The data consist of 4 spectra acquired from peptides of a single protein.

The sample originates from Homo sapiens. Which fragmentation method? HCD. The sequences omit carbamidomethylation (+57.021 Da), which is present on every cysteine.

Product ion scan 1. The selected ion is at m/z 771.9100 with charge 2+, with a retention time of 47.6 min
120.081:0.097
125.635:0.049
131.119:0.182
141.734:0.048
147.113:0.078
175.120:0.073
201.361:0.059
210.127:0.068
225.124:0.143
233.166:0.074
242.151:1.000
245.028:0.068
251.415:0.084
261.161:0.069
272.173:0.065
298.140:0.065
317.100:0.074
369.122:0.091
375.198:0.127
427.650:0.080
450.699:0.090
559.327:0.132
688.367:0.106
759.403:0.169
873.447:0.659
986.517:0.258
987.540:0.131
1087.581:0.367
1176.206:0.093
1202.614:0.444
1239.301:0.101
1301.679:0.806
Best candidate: LQVDTLNAELAAER [confident]
Labelled peaks:
120.081:0.097 unassigned
125.635:0.049 unassigned
131.119:0.182 unassigned
141.734:0.048 unassigned
147.113:0.078 unassigned
175.120:0.073 y1
201.361:0.059 unassigned
210.127:0.068 unassigned
225.124:0.143 b2-NH3
233.166:0.074 unassigned
242.151:1.000 b2
245.028:0.068 unassigned
251.415:0.084 unassigned
261.161:0.069 unassigned
272.173:0.065 unassigned
298.140:0.065 unassigned
317.100:0.074 unassigned
369.122:0.091 unassigned
375.198:0.127 y3
427.650:0.080 unassigned
450.699:0.090 unassigned
559.327:0.132 y5
688.367:0.106 y6
759.403:0.169 y7
873.447:0.659 y8
986.517:0.258 unassigned
987.540:0.131 unassigned
1087.581:0.367 y10
1176.206:0.093 unassigned
1202.614:0.444 y11
1239.301:0.101 unassigned
1301.679:0.806 y12

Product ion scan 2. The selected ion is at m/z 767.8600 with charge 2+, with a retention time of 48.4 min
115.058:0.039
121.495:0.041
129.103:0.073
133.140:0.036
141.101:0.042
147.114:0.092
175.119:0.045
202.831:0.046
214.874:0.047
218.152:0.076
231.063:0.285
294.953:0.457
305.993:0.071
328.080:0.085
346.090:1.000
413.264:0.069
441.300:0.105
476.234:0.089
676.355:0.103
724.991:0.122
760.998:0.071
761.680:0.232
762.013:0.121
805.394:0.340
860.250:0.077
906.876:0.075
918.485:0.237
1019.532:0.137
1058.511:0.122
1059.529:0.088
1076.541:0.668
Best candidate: DDDLGTIESLEEAK [confident]
Labelled peaks:
115.058:0.039 unassigned
121.495:0.041 unassigned
129.103:0.073 y1-H2O
133.140:0.036 unassigned
141.101:0.042 unassigned
147.114:0.092 y1
175.119:0.045 unassigned
202.831:0.046 unassigned
214.874:0.047 unassigned
218.152:0.076 y2
231.063:0.285 b2
294.953:0.457 unassigned
305.993:0.071 unassigned
328.080:0.085 b3-H2O
346.090:1.000 b3
413.264:0.069 unassigned
441.300:0.105 unassigned
476.234:0.089 y4
676.355:0.103 y6
724.991:0.122 unassigned
760.998:0.071 unassigned
761.680:0.232 unassigned
762.013:0.121 unassigned
805.394:0.340 y7
860.250:0.077 unassigned
906.876:0.075 unassigned
918.485:0.237 y8
1019.532:0.137 y9
1058.511:0.122 unassigned
1059.529:0.088 y10-NH3
1076.541:0.668 y10

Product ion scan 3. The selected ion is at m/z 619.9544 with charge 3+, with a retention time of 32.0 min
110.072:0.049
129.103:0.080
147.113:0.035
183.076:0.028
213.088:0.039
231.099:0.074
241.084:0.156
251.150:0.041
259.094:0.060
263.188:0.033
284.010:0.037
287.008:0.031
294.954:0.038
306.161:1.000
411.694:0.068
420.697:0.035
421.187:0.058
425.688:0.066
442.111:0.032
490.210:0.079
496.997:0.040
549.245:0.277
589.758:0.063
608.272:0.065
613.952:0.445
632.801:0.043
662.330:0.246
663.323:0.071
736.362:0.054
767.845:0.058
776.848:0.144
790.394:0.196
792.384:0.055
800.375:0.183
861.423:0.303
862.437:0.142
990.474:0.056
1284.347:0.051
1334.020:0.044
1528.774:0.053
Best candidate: EEETKNHEAQIQDMR [confident]
Labelled peaks:
110.072:0.049 immonium H
129.103:0.080 unassigned
147.113:0.035 unassigned
183.076:0.028 unassigned
213.088:0.039 unassigned
231.099:0.074 a2
241.084:0.156 b2-H2O
251.150:0.041 unassigned
259.094:0.060 b2
263.188:0.033 unassigned
284.010:0.037 unassigned
287.008:0.031 unassigned
294.954:0.038 unassigned
306.161:1.000 y2
411.694:0.068 unassigned
420.697:0.035 unassigned
421.187:0.058 y3
425.688:0.066 b7-H2O^2
442.111:0.032 unassigned
490.210:0.079 b8-H2O^2
496.997:0.040 unassigned
549.245:0.277 y4
589.758:0.063 b10-H2O^2
608.272:0.065 unassigned
613.952:0.445 prec-H2O^3
632.801:0.043 unassigned
662.330:0.246 y5
663.323:0.071 unassigned
736.362:0.054 unassigned
767.845:0.058 b13-H2O^2
776.848:0.144 b13^2
790.394:0.196 y6
792.384:0.055 unassigned
800.375:0.183 y13^2
861.423:0.303 y7
862.437:0.142 unassigned
990.474:0.056 y8
1284.347:0.051 unassigned
1334.020:0.044 unassigned
1528.774:0.053 unassigned

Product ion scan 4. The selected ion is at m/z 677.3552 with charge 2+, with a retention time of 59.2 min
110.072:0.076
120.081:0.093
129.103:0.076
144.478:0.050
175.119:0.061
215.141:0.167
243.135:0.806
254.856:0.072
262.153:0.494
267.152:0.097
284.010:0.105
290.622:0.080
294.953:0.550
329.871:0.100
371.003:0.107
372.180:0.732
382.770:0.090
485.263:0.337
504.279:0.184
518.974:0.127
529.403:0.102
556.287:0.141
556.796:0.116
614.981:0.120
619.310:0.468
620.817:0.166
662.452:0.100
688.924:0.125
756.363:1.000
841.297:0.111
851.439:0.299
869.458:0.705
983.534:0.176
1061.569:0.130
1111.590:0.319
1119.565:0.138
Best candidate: LEEILHDLESR [confident]
Labelled peaks:
110.072:0.076 immonium H
120.081:0.093 unassigned
129.103:0.076 unassigned
144.478:0.050 unassigned
175.119:0.061 y1
215.141:0.167 a2
243.135:0.806 b2
254.856:0.072 unassigned
262.153:0.494 y2
267.152:0.097 unassigned
284.010:0.105 unassigned
290.622:0.080 unassigned
294.953:0.550 unassigned
329.871:0.100 unassigned
371.003:0.107 unassigned
372.180:0.732 b3
382.770:0.090 unassigned
485.263:0.337 b4
504.279:0.184 y4
518.974:0.127 unassigned
529.403:0.102 unassigned
556.287:0.141 y9^2
556.796:0.116 unassigned
614.981:0.120 unassigned
619.310:0.468 y5
620.817:0.166 y10^2
662.452:0.100 unassigned
688.924:0.125 unassigned
756.363:1.000 y6
841.297:0.111 unassigned
851.439:0.299 y7-H2O
869.458:0.705 y7
983.534:0.176 unassigned
1061.569:0.130 unassigned
1111.590:0.319 y9
1119.565:0.138 unassigned

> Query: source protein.
Myosin-10 (MYH10, P35580).